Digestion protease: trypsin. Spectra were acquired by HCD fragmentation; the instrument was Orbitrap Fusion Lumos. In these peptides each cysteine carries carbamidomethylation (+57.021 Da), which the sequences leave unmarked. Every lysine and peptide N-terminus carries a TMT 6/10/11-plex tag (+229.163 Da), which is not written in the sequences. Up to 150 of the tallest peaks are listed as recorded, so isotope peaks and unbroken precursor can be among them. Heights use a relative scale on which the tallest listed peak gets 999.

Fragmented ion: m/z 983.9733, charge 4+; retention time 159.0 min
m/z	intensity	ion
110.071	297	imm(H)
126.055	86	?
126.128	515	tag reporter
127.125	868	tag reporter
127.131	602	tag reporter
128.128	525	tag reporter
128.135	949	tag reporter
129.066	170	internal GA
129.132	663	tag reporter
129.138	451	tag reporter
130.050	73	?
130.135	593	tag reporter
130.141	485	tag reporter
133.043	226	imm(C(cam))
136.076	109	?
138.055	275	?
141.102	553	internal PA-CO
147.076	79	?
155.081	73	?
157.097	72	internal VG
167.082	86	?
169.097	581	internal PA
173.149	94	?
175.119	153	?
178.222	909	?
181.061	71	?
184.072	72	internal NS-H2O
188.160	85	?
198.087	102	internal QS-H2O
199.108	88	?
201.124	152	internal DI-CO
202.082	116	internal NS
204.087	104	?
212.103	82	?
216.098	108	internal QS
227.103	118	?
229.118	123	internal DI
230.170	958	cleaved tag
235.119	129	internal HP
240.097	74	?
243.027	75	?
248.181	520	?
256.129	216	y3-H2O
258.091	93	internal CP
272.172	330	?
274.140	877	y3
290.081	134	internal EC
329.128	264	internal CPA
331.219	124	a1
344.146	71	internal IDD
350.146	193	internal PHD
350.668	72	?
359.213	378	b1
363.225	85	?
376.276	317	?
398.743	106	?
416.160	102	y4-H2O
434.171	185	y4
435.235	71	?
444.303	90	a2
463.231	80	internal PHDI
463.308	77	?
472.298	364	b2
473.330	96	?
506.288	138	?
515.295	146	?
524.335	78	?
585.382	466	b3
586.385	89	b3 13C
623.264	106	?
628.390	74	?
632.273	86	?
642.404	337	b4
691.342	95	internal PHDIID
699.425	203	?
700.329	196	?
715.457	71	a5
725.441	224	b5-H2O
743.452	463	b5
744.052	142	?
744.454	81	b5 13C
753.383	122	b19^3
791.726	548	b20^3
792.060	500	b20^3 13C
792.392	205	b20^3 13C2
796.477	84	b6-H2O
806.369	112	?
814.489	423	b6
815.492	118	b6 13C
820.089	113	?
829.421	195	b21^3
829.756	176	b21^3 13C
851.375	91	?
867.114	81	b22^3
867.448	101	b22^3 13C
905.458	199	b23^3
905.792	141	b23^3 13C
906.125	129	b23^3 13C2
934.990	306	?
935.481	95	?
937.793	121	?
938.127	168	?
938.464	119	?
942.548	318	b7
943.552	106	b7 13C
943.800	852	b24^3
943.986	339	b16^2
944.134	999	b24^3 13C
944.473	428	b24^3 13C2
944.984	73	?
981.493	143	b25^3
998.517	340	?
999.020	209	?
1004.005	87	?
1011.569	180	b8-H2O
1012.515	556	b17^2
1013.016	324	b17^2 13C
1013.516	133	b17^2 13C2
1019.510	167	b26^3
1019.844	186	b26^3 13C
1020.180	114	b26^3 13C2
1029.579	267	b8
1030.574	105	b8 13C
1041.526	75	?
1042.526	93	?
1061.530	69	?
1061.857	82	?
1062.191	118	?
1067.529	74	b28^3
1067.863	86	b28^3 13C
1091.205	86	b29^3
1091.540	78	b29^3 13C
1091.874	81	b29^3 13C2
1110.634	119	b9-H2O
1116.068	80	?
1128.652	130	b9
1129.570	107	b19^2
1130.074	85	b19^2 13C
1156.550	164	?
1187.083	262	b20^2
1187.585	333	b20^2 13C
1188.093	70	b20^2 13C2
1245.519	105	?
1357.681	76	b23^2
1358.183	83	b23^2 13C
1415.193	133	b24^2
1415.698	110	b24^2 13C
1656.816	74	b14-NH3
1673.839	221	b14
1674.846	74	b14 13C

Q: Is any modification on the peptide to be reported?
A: The answer is no.

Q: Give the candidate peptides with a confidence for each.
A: EILGTAQSVGCNVDGRHPHDIIDDINSGAVECPAS (99%)

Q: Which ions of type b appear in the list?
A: b1, b2, b3, b4, b5, b6, b7, b8, b9, b14, b16, b17, b19, b20, b21, b22, b23, b24, b25, b26, b28 and b29.

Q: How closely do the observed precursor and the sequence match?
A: We calculate m/z 983.9731, so the error is +0.2 ppm.